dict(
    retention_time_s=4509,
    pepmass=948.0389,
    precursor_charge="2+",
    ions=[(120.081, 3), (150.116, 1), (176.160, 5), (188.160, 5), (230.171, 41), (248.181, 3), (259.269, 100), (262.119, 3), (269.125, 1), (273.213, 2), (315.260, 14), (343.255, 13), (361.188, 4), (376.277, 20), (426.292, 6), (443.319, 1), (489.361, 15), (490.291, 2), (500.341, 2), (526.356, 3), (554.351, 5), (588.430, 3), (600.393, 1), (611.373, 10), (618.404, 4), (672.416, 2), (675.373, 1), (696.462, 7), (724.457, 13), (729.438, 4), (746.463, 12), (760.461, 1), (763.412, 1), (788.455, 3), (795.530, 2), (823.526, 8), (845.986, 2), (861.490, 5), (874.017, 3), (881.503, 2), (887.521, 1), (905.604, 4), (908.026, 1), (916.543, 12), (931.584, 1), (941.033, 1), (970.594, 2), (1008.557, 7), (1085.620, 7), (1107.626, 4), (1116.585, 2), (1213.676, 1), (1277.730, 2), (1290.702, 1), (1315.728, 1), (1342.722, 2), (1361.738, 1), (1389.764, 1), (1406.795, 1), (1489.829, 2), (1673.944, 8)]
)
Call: (tmt)-LM(ox)QGLVFDQELK(tmt)
Conf.: firm, 99%
Monoisotopic mass: 1894.0640 Da
Precursor mass error: -0.4 ppm
Intensity explained: 53%
Backbone bonds with an ion: 11 of 11
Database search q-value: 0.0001
Measured neutral mass: 1894.063 Da
Peaks accounted for:
* 376.277 = y(1) +K(tmt)
* 489.361 = y(2) +L
* 618.404 = y(3) +E
* 746.463 = y(4) +Q
* 861.490 = y(5) +D
* 1008.557 = y(6) +F
* 1107.626 = y(7) +V
* 1277.730 = y(9) +GL
* 343.255 = b(1) +(tmt)-L
* 490.291 = b(2) +M(ox)
* 675.373 = b(4) +QG
* 788.455 = b(5) +L
* 887.521 = b(6) +V
* 600.393 = y(3)-H2O
* 729.438 = y(4)-NH3
* 426.292 = b(2)-CH4SO
* 554.351 = b(3)-CH4SO
* 611.373 = b(4)-CH4SO
* 724.457 = b(5)-CH4SO
* 823.526 = b(6)-CH4SO
* 970.594 = b(7)-CH4SO
* 1085.620 = b(8)-CH4SO
* 1213.676 = b(9)-CH4SO
* 1342.722 = b(10)-CH4SO
* 315.260 = a(1)
* 760.461 = a(5)
* 120.081 = Imm-F
* 230.171 = cleaved tag

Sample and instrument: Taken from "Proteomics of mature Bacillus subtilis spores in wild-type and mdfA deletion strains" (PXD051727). Biological source: Bacillus subtilis PY79. Sample conditions: strain: PY79; material: mature spores; extract: high pH reversed-phase peptide fraction; fraction: 5. Protease for the digest: trypsin. MS/MS acquired on Orbitrap Fusion.